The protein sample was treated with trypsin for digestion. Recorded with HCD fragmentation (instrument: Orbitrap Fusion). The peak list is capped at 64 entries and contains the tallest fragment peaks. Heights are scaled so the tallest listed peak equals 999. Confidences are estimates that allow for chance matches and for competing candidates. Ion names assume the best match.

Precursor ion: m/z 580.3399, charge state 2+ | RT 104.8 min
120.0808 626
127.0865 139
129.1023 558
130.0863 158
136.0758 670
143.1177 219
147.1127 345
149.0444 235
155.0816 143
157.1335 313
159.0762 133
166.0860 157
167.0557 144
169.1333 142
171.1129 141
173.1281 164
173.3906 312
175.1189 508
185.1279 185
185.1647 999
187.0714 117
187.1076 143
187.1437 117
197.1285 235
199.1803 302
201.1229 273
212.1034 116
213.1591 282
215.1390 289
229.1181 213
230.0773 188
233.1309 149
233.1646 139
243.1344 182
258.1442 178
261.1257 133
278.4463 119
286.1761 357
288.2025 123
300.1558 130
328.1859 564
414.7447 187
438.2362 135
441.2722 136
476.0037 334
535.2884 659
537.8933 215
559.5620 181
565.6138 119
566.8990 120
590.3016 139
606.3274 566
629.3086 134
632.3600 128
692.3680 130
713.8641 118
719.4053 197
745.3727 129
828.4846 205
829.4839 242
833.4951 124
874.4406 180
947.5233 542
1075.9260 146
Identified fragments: 129.1023 = y1-H2O, 130.0863 = y1-NH3, 136.0758 = Y immonium, 147.1127 = y1, 185.1647 = a2, 213.1591 = b2, 258.1442 = y2-NH3, 328.1859 = b3, 438.2362 = y3, 441.2722 = b4, 535.2884 = y4, 606.3274 = y5, 719.4053 = y6, 947.5233 = y8
Best match: VIDLLAPYQK (high)
Mods: none
Monoisotopic mass: 1158.6649 Da
Precursor mass error: +0.3 ppm
Bonds covered: 7 of 9
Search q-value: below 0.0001
Measured neutral mass: 1158.665 Da
Residues whose order the peaks leave open: V1-I2, Y8-Q9